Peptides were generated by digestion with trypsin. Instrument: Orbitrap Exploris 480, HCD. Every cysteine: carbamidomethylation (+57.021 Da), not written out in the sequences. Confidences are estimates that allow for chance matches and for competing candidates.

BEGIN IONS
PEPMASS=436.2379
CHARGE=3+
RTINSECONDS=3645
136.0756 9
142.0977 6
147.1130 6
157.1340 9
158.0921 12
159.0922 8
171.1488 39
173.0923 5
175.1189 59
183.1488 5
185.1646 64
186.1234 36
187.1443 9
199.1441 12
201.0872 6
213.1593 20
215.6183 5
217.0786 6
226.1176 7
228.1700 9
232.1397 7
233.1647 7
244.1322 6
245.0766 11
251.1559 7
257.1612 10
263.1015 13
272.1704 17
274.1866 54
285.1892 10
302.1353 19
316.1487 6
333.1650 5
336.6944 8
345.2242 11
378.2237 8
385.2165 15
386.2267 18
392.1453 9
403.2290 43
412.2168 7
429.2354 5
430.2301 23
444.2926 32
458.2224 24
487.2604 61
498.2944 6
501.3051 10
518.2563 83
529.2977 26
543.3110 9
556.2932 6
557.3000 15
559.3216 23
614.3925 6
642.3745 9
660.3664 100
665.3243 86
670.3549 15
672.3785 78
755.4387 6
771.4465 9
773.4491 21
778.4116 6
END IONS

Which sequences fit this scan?
#1 VKSDVLFDEVR	99%

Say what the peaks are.
158.0921 y(1)-NH3 | 175.1189 y(1) | 215.6183 b(4)++ | 228.1700 b(2) | 257.1612 y(2)-NH3 | 274.1866 y(2) | 302.1353 int(SDV) | 333.1650 y(5)++ | 385.2165 y(3)-H2O | 386.2267 b(7)-H2O++ | 392.1453 int(FDE) | 403.2290 y(3) | 412.2168 b(4)-H2O | 430.2301 b(4) | 501.3051 a(5) | 518.2563 y(4) | 529.2977 b(5) | 665.3243 y(5) | 771.4465 b(7)-H2O | 778.4116 y(6)
Further peaks fit a co-eluting peptide: VLTDVLGR/2 at m/z 436.76, with 213.1593 b(2) | 232.1397 y(2) | 345.2242 y(3) | 429.2354 b(4) | 444.2926 y(4) | 559.3216 y(5) | 660.3664 y(6) | 773.4491 y(7)